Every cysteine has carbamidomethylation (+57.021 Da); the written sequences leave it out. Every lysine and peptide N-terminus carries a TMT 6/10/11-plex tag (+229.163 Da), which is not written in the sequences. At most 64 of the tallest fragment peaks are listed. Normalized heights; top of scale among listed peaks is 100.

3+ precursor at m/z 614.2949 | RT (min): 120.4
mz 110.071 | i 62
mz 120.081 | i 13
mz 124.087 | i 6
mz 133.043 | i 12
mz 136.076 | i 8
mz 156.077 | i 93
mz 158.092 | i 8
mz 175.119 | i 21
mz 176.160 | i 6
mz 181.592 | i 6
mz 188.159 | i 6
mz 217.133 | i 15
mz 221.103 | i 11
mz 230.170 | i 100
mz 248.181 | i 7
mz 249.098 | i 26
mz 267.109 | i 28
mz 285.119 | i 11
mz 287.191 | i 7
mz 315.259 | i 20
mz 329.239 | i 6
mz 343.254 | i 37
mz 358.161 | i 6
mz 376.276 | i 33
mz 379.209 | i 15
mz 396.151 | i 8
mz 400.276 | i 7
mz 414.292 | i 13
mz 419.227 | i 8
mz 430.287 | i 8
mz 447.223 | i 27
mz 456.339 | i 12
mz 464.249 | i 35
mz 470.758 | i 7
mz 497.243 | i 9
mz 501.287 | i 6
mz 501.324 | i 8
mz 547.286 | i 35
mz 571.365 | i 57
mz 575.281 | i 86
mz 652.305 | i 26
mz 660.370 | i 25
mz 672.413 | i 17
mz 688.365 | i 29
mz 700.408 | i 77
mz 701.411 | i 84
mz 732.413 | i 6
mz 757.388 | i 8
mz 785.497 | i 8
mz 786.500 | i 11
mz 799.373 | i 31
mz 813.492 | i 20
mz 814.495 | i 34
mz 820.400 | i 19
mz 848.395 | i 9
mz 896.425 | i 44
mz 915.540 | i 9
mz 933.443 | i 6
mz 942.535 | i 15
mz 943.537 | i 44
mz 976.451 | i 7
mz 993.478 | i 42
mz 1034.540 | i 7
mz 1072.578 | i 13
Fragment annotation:
175.119,y1 +R
379.209,y3 +GF
652.305,y6 +GSE
799.373,y7 +F
896.425,y8 +P
993.478,y9 +P
497.243,y9^2
287.191,b1 +G
447.223,b2 +C
575.281,b3 +Q
688.365,b4 +L
848.395,b5 +C
158.092,y1-NH3
976.451,y9-NH3
419.227,a2
547.286,a3
660.370,a4
820.400,a5
120.081,immonium F
133.043,immonium C(cam)
230.170,intact tag
Best hit: GCQLCPPFGSEGFR [99%]
Modified residues: only the fixed ones; Monoisotopic mass: 1839.8599 Da; Intensity explained: 39%

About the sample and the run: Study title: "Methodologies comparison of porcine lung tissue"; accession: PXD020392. The sample analysed here came from Sus scrofa domesticus. The study compares lung proteomes of control pigs and pigs that breathed hydrogen sulfide, using this as a test case for MS2, SPS-MS3 and real-time-search MS3 acquisition of TMT-labelled peptides. All conditions are pooled in one TMT 11-plex, so each run holds a mix of control and H2S samples and differs only in acquisition method. The sample: material: lung tissue; tmt mix: control and hydrogen sulfide inhalation lung samples; fraction: fraction 4. For digestion, trypsin was used. Spectra were acquired by HCD fragmentation; the instrument was Orbitrap Fusion Lumos.